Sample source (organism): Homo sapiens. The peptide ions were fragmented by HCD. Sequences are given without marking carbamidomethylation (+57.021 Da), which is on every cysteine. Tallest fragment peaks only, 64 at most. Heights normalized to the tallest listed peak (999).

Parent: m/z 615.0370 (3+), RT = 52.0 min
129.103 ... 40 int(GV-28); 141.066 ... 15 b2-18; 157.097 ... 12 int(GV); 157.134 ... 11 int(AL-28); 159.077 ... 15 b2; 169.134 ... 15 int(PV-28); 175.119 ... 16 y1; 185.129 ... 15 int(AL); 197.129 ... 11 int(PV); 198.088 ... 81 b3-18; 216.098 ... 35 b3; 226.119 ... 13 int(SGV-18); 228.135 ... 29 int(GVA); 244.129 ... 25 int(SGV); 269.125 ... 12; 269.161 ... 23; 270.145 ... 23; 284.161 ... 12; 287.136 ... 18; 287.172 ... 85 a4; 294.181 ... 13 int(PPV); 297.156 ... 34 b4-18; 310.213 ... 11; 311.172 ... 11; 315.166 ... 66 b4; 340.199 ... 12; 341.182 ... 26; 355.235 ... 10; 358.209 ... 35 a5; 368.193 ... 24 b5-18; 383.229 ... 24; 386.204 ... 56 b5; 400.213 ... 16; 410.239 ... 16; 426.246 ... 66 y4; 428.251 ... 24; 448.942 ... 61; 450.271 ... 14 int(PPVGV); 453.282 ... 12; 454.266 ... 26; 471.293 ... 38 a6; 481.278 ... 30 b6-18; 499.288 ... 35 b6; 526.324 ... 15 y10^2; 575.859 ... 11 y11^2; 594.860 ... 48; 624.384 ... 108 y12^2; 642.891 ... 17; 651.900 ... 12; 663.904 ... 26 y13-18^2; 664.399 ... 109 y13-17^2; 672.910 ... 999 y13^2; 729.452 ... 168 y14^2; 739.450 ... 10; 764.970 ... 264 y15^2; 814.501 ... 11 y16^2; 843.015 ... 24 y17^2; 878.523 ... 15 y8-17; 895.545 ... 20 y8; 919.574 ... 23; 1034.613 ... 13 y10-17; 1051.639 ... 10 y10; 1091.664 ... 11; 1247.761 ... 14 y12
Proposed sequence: ASGVALPPVGVLSLRPPGR
Posterior probability: 0.99
Alternative assignments: -
Formula: C83H143N25O22; Calculated monoisotopic mass: 1842.0840 Da; Matched intensity: 85%; Backbone bonds with an ion: 11 of 18; Precursor neutral mass: 1842.089 Da; Order not fixed by the main ion series: A1-S2, G10-V11, L12-R15, P16-G18